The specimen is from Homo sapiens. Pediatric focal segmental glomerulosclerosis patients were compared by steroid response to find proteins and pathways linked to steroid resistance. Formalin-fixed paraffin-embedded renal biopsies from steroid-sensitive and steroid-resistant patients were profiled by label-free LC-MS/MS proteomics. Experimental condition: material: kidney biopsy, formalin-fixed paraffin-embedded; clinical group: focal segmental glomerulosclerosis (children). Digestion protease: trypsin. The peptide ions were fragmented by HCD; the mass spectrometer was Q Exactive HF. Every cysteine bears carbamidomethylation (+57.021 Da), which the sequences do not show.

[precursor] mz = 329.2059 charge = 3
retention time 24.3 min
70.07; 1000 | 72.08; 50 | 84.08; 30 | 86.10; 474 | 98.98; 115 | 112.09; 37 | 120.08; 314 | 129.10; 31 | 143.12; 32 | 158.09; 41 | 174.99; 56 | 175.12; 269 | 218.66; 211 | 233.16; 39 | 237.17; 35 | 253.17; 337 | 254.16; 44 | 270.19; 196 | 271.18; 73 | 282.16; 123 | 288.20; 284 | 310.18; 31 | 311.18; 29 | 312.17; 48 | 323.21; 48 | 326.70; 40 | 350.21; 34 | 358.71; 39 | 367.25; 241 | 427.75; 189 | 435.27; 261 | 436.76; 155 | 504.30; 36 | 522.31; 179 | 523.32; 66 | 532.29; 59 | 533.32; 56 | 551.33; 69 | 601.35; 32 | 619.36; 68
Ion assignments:
- 175.12: y1
- 288.20: y2
- 435.27: y3
- 522.31: y4
- 619.36: y5
- 310.18: y5²⁺
- 358.71: y6²⁺
- 436.76: y7²⁺
- 270.19: b2
- 367.25: b3
- 551.33: b5
- 158.09: y1-NH3
- 504.30: y4-H2O
- 601.35: y5-H2O
- 427.75: y7-H2O²⁺
- 253.17: b2-NH3
- 533.32: b5-H2O
- 254.16: internal RP
- 70.07: imm(P)
- 86.10: imm(L/I)
- 112.09: imm(R-NH3)
- 120.08: imm(F)
Call: LRPPSFLR, 99%
Chemical formula: C46H76N14O10
Calculated mass: 984.5869 Da
Mass error: +9.1 ppm
Share of listed intensity explained: 80%
Bond coverage: 7 of 7
From protein: Alpha-crystallin B chain (CRYAB, P02511)
Taxon: Homo sapiens
Precursor neutral mass: 984.596 Da
Cleavage: one end was not made by the enzyme
Order taken from the database: none